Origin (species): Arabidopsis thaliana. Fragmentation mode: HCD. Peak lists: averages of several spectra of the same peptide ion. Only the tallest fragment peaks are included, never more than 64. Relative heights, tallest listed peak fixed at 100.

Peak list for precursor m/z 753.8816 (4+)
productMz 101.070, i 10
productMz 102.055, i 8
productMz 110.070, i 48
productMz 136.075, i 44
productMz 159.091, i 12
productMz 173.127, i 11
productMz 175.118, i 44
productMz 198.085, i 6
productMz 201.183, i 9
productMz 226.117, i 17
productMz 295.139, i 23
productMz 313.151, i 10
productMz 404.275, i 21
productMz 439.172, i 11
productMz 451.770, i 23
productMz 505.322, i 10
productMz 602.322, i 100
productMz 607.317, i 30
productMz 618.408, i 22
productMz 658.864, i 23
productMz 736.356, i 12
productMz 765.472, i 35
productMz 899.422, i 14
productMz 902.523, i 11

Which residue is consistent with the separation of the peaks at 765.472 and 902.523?
The match is histidine (H): gap 137.051, residue mass 137.059.

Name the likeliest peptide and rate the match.
(itraq8)-VTLFHWDLPQSLQDEYEGFLDR
Reliability: 0.99

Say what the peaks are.
y1 at 175.118, y5 at 607.317, y6 at 736.356, y7 at 899.422, b1 at 404.275, b2 at 505.322, b3 at 618.408, b4 at 765.472, b5 at 902.523, b5(2+) at 451.770, b7(2+) at 602.322, b8(2+) at 658.864, PQ internal at 226.117, PQS-18 internal at 295.139, PQS internal at 313.151, HWD internal at 439.172, Q immonium at 101.070, E immonium at 102.055, H immonium at 110.070, Y immonium at 136.075, W immonium at 159.091

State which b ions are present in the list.
b1, b2, b3, b4, b5, b7 and b8.